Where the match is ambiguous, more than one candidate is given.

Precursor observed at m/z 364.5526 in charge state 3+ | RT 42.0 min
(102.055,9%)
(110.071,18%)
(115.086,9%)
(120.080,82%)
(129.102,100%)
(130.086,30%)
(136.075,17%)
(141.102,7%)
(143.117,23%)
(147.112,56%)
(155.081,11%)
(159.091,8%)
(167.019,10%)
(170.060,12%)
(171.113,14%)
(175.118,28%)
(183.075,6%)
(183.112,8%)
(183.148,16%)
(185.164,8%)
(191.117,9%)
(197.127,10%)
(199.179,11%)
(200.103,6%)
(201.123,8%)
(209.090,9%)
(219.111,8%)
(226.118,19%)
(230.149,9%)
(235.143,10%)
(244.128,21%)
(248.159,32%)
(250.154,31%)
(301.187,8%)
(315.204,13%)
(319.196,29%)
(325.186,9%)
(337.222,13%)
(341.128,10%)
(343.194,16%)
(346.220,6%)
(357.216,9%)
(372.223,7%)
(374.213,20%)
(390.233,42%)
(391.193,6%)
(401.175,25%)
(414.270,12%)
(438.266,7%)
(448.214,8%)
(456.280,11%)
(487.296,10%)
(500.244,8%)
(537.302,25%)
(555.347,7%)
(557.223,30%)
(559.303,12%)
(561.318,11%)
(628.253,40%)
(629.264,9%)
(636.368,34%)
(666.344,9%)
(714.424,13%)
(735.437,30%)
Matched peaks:
mz,ion
129.10,y1-H2O
120.08,imm F
147.11,y1
390.23,y4
636.37,y6
248.16,y2
130.09,y1-NH3
735.44,y7
319.20,y3
537.30,y5
244.13,int. AAT
226.12,int. AAT-H2O
343.19,b6-NH3(2+)
456.28,b4
357.22,b3
230.15,y2-H2O
201.12,a2
301.19,y3-H2O
555.35,b5
372.22,y4-H2O
438.27,b4-H2O
391.19,int. FAAT
Best candidate: IDKVVFAATK, probability 99%
PTMs: none; Theoretical neutral mass: 1090.6386 Da; Mass error: -2.4 ppm; Explained intensity: 51%; Cleavages seen: 7 of 9; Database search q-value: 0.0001; Organism: Vibrio cholerae; Measured neutral mass: 1090.636 Da; Order taken from the database: I1-K3

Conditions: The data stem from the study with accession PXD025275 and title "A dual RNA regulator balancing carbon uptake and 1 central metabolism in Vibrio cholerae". The origin of the sample is Vibrio cholerae O1 biovar El Tor str. N16961. Co-immunoprecipitation proteomics to identify proteins binding the small protein VcdP in Vibrio cholerae. Wild-type cells carrying an empty vector control or a SPA-tagged VcdP over-expression plasmid were pulled down with anti-FLAG antibody, in three replicates each. Conditions of this sample: material: cell lysate immunoprecipitate; genotype: wild type with SPA-tagged vcdP over-expression plasmid; treatment: anti-FLAG pull-down; medium: LB; time: mid-log phase. Proteins were digested with trypsin. Precursors were fragmented using HCD; instrument: Q Exactive Plus.